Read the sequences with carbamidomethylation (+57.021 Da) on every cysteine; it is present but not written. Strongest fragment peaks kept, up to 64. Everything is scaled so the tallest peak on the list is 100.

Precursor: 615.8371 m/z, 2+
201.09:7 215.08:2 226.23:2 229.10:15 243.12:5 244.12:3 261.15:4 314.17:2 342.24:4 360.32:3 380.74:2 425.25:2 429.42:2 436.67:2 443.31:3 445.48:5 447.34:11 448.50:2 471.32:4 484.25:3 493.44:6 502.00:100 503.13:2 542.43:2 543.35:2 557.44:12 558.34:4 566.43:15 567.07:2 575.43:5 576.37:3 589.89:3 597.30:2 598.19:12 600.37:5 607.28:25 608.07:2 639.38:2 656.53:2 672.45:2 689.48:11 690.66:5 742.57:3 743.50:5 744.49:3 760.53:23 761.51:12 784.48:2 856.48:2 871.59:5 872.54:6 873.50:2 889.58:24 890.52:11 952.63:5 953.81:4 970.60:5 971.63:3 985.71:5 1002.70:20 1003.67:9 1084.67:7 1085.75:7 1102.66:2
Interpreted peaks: 261.15 = y2 +NK; 360.32 = y3 +V; 447.34 = y4 +S; 575.43 = y5 +K; 689.48 = y6 +N; 760.53 = y7 +A; 889.58 = y8 +E; 445.48 = y8 2+; 1002.70 = y9 +I; 502.00 = y9 2+; 566.43 = y10 2+ +E; 229.10 = b2 +VE; 342.24 = b3 +I; 471.32 = b4 +E; 542.43 = b5 +A; 784.48 = b7 +NK; 970.60 = b9 +SV; 1084.67 = b10 +N; 429.42 = y4-H2O; 672.45 = y6-NH3; 742.57 = y7-H2O; 743.50 = y7-NH3; 872.54 = y8-NH3; 985.71 = y9-NH3; 639.38 = b6-NH3; 952.63 = b9-H2O; 443.31 = a4; 557.44 = y5-H2O or y10-H2O 2+; 448.50 = y4 isotope; 576.37 = y5 isotope; 690.66 = y6 isotope; 744.49 = y7-NH3 isotope; 761.51 = y7 isotope; 873.50 = y8-NH3 isotope; 890.52 = y8 isotope; 953.81 = b9-H2O isotope; 971.63 = b9 isotope; 1003.67 = y9 isotope
Candidate: VEIEANKSVNK
Confidence in the match: 99%
PTMs: none
Calculated mass: 1229.6616 Da
Precursor error: -1.6 ppm
Matched intensity: 76%
Bonds covered: 10 of 10
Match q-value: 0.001
Measured neutral mass: 1229.660 Da

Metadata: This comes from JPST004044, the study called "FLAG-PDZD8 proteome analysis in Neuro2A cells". The sample analysed here came from Mus musculus. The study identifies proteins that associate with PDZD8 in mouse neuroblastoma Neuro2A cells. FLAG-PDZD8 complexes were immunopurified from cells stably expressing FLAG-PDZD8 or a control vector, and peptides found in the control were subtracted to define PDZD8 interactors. Conditions of this sample: strain: Neuro2A; material: cells; extract: FLAG immunoprecipitate. The peptides result from digestion with trypsin. What were the spectra measured on? LTQ Orbitrap. Fragment masses are of low resolution, good to about 0.5 m/z.